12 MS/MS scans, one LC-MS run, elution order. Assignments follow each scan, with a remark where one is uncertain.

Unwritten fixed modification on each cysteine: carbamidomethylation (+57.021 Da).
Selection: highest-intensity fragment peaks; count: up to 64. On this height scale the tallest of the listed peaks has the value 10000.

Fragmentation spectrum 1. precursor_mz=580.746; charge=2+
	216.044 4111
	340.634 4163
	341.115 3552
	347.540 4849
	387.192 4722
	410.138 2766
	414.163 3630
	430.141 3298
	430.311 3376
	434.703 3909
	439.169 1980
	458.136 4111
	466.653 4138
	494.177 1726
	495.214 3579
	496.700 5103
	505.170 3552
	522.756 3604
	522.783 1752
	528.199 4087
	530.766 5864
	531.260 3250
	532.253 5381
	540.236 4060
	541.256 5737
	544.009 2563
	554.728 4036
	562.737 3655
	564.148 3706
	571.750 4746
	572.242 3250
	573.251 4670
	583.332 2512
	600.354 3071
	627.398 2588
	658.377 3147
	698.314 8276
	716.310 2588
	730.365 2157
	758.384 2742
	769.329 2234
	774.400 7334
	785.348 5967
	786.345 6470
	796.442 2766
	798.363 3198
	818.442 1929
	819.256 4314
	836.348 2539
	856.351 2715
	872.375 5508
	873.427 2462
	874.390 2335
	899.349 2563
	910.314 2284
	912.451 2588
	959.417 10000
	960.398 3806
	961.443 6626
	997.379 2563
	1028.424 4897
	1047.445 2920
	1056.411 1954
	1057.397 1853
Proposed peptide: NSSSSTS(+79.97)PVSK
Certainty: 65%
Could also be: NSSSSTSPVS(+79.97)K [10%]; NSSSST(+79.97)SPVSK [10%]
Assignments for the leading candidate:
y9	959.417
y6	698.314
y8-H3PO4	774.400
y7	785.348
y8	872.375
y10-H2O	1028.424
prec-H2O++	571.750
prec-NH3++	572.242
b9-NH3	910.314

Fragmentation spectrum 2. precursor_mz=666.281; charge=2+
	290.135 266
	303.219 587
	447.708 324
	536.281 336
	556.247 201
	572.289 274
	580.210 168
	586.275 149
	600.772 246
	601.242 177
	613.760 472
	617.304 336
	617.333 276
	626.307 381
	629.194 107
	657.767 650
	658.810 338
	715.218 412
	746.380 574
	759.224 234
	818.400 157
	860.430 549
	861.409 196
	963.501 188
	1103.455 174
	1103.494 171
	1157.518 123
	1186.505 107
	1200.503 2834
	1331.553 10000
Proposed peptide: MPY(+79.97)NEAENKR
Certainty: 99%
Assignments:
prec	1331.553
y9	1200.503
prec-NH3++	657.767
y2	303.219
y6	746.380
y7	860.430
b5	715.218
y5	617.333
y8	1103.455

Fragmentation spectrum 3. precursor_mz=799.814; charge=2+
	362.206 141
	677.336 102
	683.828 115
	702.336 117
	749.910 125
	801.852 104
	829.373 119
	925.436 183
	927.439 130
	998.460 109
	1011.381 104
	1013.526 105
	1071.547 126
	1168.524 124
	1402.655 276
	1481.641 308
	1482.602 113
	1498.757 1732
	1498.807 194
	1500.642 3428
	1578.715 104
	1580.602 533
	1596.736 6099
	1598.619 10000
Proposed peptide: KGT(+79.97)DDS(+79.97)MTLQSQK
Certainty: 20%
Could also be: KGTDDS(+79.97)MT(+79.97)LQSQK [20%]; KGT(+79.97)DDSMT(+79.97)LQSQK [15%]
Assignments for the leading candidate:
prec	1598.619
y3	362.206
b9-H3PO4	1011.381

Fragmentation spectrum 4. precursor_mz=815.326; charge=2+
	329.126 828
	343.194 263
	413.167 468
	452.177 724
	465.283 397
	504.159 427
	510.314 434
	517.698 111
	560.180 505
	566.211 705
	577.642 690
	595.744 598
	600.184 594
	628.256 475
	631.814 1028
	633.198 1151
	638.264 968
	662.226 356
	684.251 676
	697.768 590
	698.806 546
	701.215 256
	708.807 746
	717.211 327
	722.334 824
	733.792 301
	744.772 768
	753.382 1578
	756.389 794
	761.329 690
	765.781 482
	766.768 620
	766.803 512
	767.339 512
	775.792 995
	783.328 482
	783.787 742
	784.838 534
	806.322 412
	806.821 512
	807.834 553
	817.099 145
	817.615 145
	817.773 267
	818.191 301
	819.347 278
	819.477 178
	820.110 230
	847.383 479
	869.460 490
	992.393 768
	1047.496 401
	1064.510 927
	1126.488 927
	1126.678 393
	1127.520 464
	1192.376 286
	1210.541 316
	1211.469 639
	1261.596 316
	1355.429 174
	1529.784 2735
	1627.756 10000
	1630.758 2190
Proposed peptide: Y(+79.97)LM(+15.99)EEDEDAYKK
Certainty: 90%
Assignments:
y6	753.382
b4	633.198
y9	1126.488
a2	329.126
prec-NH3++	806.821
prec-CH4SO++	783.328
y10-H2O++	628.256
b3	504.159
prec-H2O++	806.322
b9	1192.376
b10	1355.429

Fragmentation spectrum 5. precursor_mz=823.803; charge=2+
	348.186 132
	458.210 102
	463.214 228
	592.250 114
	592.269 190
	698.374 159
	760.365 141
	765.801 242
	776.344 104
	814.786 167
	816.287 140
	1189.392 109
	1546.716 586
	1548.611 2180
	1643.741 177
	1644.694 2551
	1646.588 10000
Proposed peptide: CTVDGS(+79.97)PHELES(+79.97)R
Certainty: 30%
Could also be: CT(+79.97)VDGSPHELES(+79.97)R [20%]; CT(+79.97)VDGS(+79.97)PHELESR [10%]
Assignments for the leading candidate:
prec	1646.588
prec-H2O++	814.786

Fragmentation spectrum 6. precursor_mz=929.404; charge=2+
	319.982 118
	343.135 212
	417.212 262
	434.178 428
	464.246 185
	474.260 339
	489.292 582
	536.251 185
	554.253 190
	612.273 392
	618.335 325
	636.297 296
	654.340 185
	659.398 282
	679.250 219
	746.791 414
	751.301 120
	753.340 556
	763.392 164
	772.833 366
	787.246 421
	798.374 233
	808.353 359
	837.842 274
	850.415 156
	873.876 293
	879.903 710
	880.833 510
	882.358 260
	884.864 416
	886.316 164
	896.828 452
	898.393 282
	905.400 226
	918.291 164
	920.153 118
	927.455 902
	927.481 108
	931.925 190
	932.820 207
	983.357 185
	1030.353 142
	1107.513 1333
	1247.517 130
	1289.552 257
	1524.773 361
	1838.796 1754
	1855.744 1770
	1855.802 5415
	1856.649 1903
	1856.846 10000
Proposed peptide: S(+79.97)PASTQVPCSSTTAEVR
Certainty: 60%
Could also be: SPAST(+79.97)QVPCSSTTAEVR [20%]; SPAS(+79.97)TQVPCSSTTAEVR [10%]
Assignments for the leading candidate:
y10	1107.513
y14-NH3++	753.340
y4	474.260
y10++	554.253
y7	763.392
y8	850.415
b7	751.301

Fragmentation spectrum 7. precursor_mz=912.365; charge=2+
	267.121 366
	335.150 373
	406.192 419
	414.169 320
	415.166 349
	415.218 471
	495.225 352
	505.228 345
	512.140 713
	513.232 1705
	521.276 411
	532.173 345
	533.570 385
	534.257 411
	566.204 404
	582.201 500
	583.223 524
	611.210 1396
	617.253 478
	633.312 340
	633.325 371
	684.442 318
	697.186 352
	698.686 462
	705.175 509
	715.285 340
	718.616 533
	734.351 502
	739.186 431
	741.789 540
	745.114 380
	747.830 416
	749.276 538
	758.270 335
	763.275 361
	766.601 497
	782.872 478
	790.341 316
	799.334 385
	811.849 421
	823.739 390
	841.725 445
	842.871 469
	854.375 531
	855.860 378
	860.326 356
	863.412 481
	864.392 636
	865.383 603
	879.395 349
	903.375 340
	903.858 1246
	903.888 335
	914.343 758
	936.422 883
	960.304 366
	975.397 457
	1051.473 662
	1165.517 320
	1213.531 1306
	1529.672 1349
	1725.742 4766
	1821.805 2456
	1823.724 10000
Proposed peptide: S(+79.97)QTDVYNDSTNLACR
Certainty: 80%
Could also be: SQT(+79.97)DVYNDSTNLACR [20%]
Assignments for the leading candidate:
prec	1823.724
b5-H3PO4	513.232
b5	611.210
y10	1213.531
prec-NH3++	903.858
y8	936.422
b4	512.140
y3	406.192
y2	335.150
y5	633.312
b7-H3PO4	790.341

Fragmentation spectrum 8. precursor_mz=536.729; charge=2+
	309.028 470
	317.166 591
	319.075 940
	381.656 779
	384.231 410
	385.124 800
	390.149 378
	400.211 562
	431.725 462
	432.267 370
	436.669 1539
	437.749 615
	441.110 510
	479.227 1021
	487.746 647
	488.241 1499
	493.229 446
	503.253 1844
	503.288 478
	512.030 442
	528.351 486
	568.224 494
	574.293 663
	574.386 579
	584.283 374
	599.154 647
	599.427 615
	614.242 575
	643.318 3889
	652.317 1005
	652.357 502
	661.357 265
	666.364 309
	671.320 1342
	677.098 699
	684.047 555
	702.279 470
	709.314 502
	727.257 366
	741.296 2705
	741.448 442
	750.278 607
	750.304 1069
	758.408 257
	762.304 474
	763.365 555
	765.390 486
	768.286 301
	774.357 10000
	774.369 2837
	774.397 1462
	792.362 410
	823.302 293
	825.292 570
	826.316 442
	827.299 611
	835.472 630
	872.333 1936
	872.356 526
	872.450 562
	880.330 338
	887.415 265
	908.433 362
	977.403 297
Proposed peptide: SLMS(+79.97)ADNVR
Certainty: 99%
Assignments:
y7-H3PO4	774.357
y6-H3PO4	643.318
y6	741.296
y7	872.333
y4	503.253
y7++	436.669
y5	574.293
b8-H2O	880.330

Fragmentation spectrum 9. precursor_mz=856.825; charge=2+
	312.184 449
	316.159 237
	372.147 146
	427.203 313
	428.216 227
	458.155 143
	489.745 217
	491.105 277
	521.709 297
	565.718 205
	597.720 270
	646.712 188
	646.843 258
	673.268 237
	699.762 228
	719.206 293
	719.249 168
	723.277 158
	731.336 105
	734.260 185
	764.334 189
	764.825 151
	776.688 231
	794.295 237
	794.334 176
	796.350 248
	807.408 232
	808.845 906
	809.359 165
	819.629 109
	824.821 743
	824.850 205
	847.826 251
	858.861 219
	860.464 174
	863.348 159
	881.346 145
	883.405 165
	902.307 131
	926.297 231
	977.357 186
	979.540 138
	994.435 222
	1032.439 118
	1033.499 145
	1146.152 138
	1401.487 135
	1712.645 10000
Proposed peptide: DLSY(+79.97)CLSGM(+15.99)YDHR
Certainty: 75%
Could also be: DLS(+79.97)YCLSGM(+15.99)YDHR [10%]
Assignments for the leading candidate:
prec	1712.645
prec-CH4SO++	824.821
y3	427.203
b5	719.206
prec-H2O++	847.826
y8	994.435
y11-NH3++	734.260
y6	794.334
y7-H2O	863.348
y7	881.346
b11	1401.487

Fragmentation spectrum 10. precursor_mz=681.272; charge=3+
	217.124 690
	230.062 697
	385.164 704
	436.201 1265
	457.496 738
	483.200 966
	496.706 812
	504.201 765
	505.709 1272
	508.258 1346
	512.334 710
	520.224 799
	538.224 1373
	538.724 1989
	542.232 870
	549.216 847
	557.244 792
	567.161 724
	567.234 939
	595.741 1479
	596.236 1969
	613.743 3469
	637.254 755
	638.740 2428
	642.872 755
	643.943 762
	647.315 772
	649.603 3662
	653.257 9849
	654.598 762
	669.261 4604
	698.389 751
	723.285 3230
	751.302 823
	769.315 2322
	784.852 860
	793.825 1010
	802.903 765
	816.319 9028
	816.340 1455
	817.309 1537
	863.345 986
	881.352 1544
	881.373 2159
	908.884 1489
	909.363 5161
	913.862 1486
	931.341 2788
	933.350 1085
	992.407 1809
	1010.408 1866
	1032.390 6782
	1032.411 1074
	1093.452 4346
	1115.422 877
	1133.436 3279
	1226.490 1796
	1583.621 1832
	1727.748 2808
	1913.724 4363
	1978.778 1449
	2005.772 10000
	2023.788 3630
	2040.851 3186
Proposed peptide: Y(+79.97)TIGHAWTTDYGCSDSK
Certainty: 99%
Assignments:
y6	653.257
y7	816.319
y9	1032.390
b7	909.363
b9-H2O	1093.452
b10++	613.743
y10	1133.436
b6	723.285
y8	931.341
a7	881.373
y5	596.236
b8	1010.408
b8-H2O	992.407
b10	1226.490
b8++	505.709
y4	436.201
y10-H2O	1115.422
b8-H2O++	496.706

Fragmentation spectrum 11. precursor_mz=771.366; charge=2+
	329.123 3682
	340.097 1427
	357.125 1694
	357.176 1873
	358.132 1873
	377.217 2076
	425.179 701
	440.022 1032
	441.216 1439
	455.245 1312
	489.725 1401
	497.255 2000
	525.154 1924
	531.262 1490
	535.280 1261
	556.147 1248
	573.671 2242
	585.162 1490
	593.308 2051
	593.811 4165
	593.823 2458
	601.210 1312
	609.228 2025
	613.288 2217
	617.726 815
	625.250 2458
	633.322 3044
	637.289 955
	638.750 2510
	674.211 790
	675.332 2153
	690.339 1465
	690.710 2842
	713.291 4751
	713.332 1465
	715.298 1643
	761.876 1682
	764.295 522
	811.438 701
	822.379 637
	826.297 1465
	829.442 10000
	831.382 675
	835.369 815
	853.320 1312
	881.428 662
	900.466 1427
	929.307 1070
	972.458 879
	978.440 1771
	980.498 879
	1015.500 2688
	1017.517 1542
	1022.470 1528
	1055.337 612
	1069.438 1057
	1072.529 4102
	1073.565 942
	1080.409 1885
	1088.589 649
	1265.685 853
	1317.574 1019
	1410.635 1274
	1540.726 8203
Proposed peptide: Y(+79.97)LLGDAPVSPSSQK
Certainty: 90%
Assignments:
y8	829.442
b6	713.291
y11	1072.529
a2	329.123
y6	633.322
y10	1015.500
y12++	593.308
int. LGDA	357.176
b9-H2O	978.440
b2	357.125
y9	900.466
y8-H2O	811.438

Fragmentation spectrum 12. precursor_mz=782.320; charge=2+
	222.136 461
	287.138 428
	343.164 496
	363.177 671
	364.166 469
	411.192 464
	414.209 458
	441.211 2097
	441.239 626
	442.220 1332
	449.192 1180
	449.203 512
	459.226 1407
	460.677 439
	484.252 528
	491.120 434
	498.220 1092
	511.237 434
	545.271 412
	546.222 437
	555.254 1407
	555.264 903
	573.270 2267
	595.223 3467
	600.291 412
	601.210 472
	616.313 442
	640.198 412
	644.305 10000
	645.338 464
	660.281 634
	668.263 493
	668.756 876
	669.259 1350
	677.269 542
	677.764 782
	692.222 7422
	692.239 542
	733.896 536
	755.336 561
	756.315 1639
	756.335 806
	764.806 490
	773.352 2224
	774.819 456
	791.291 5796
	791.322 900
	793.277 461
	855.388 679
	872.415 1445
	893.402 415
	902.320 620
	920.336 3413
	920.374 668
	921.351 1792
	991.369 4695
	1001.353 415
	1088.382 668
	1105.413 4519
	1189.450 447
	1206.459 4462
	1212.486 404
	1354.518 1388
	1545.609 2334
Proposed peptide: (-17.03)-QVFTNAEVY(+79.97)NCR
Certainty: 99%
Assignments:
b6	644.305
y4	692.222
y5	791.291
y7	991.369
y8	1105.413
y9	1206.459
y9-NH3++	595.223
y6	920.336
b5	573.270
b7	773.352
b4-H2O	441.211
b7-NH3	756.315
b8	872.415
b4	459.226
b5-H2O	555.254
y10-NH3++ isotope	669.259
y3	449.192
y10-NH3++	668.756
y10++ isotope	677.764
b8-NH3	855.388
y8-NH3	1088.382
y6-H2O	902.320
b7-H2O	755.336
y10++	677.269
y10-H2O++	668.263
a6	616.313
a5	545.271

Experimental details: Sample origin: Homo sapiens. Sample conditions: strain: HEK293T; material: cell lysate; extract: TiO2 phosphopeptide enrichment. The digest was prepared with trypsin.